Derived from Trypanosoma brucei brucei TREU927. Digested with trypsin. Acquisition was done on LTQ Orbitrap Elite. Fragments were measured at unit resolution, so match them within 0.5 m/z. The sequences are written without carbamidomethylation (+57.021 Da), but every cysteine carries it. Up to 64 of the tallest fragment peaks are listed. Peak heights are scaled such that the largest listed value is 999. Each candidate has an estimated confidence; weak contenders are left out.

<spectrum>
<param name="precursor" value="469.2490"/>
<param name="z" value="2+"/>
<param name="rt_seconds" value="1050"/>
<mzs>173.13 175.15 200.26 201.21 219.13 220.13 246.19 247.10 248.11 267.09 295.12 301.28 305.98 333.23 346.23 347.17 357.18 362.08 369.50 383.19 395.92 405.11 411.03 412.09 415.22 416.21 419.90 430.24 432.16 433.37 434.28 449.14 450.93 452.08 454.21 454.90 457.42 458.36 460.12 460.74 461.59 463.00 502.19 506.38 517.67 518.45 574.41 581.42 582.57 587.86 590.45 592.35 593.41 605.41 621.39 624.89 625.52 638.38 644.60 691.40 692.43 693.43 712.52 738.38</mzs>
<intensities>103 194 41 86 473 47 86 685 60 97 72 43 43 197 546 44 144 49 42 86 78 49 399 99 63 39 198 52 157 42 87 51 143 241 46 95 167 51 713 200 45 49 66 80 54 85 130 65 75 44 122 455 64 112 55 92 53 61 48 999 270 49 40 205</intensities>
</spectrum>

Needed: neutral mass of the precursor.
That works out to 936.483 Da: (m/z − 1.00728) × 2.

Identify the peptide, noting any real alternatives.
- VFVCVSAR (very high)

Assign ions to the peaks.
  691.40 y6
  460.12 parent-H2O 2+
  247.10 b2
  346.23 b3
  219.13 a2
  592.35 y5
  419.90 y7 2+
  333.23 y3
  175.15 y1
  432.16 y4
  605.41 b5
  246.19 y2
  506.38 b4
  593.41 y5 iso1
  415.22 y4-NH3

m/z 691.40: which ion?
m/z 691.40 is labelled y6, which refers to the last 6 residues (VCVSAR), charge 1+.